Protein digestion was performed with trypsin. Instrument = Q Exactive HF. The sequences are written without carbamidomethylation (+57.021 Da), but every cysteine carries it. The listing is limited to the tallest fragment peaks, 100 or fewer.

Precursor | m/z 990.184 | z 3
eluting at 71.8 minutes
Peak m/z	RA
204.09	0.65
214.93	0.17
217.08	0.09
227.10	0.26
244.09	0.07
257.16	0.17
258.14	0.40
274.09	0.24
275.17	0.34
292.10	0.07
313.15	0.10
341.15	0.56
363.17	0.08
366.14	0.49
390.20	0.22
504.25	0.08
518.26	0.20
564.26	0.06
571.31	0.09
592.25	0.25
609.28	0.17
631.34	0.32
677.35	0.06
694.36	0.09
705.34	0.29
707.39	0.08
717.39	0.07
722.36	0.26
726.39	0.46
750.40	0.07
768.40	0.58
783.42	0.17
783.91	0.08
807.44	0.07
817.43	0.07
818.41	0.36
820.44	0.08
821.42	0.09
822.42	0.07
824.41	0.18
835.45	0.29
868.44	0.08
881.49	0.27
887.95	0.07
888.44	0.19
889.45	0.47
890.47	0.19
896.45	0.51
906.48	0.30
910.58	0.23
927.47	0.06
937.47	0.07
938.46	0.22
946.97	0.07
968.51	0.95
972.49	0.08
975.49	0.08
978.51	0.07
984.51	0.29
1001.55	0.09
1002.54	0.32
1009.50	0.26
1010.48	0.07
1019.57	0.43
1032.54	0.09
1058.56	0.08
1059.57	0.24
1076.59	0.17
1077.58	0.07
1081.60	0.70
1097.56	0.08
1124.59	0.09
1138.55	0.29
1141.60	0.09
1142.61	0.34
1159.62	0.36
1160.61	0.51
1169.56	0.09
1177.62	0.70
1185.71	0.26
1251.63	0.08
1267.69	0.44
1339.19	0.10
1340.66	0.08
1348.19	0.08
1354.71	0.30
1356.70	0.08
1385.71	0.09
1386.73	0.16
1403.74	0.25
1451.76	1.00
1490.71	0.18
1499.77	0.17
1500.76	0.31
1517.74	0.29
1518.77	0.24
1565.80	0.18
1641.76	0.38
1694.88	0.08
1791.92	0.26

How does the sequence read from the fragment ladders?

The precursor ion at m/z 990.184 carries charge 3+, so its neutral mass is 2967.530 Da.

y ions, from the C-terminus, starting at water plus a proton (19.018):
y2 275.17: +256.15 = a gap (could be K + Q, in either order)
y3 390.20: +115.03 = D
y4 518.26: +128.06 = Q
y5 631.34: +113.08 = L/I
y6 768.40: +137.06 = H
y7 881.49: +113.09 = L/I
y8 968.51: +87.02 = S
y9 1081.60: +113.09 = L/I
y10 1267.69: +186.09 = W
y11 1354.71: +87.02 = S
y12 1451.76: +97.05 = P
y13 1565.80: +114.04 = N
MH+ - last y ion: 1402.74 = a gap, not read here

b series from the N-terminal end, starting value H+ (1.007):
b? 609.28: +608.27 = a gap, not read here
b? 722.36: +113.08 = L/I
b? 835.45: +113.09 = L/I
b? 906.48: +71.03 = A
b? 1019.57: +113.09 = L/I
b? 1076.59: +57.02 = G
b? 1177.62: +101.03 = T

The complement of y 1565.80 lies 226.12 from b 1177.62: a gap, not read here

These steps get as far as (608.27 Da)LLALGT(226.12 Da)NPSWLSLHLQD(256.15 Da), leaving the gaps open. L = Leu or Ile.

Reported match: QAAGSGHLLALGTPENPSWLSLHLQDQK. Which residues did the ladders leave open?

608.27 Da is QAAGSGH, whose residues add up to 608.267.
226.12 Da is PE, whose residues add up to 226.095.
256.15 Da is QK, whose residues add up to 256.154.
The whole peptide comes to 2967.520 Da, against 2967.530 measured.

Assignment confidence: almost certain
Explained peaks: 227.10 internal-PE, 244.09 internal-EN, 257.16 y2-H2O, 258.14 y2-NH3, 275.17 y2, 341.15 internal-PEN, 390.20 y3, 518.26 y4, 592.25 b7-NH3, 609.28 b7, 631.34 y5, 705.34 b8-NH3, 717.39 y12-H2O^2, 722.36 b8, 726.39 y12^2, 750.40 y6-H2O, 768.40 y6, 783.42 y13^2, 807.44 a9, 817.43 b9-H2O, 818.41 b9-NH3, 835.45 b9, 881.49 y7, 887.95 y15-NH3^2, 889.45 b10-NH3, 896.45 y15^2, 906.48 b10, 938.46 y16-NH3^2, 946.97 y16^2, 968.51 y8, 975.49 y17^2, 984.51 prec-NH3^3, 1001.55 b11-H2O, 1002.54 b11-NH3, 1019.57 b11, 1058.56 b12-H2O, 1059.57 b12-NH3, 1076.59 b12, 1081.60 y9, 1159.62 b13-H2O, 1160.61 b13-NH3, 1177.62 b13, 1267.69 y10, 1339.19 b26-NH3^2, 1354.71 y11, 1385.71 b15-H2O, 1386.73 b15-NH3, 1403.74 b15, 1451.76 y12, 1499.77 b16-H2O, 1500.76 b16-NH3, 1565.80 y13, 1694.88 y14, 1791.92 y15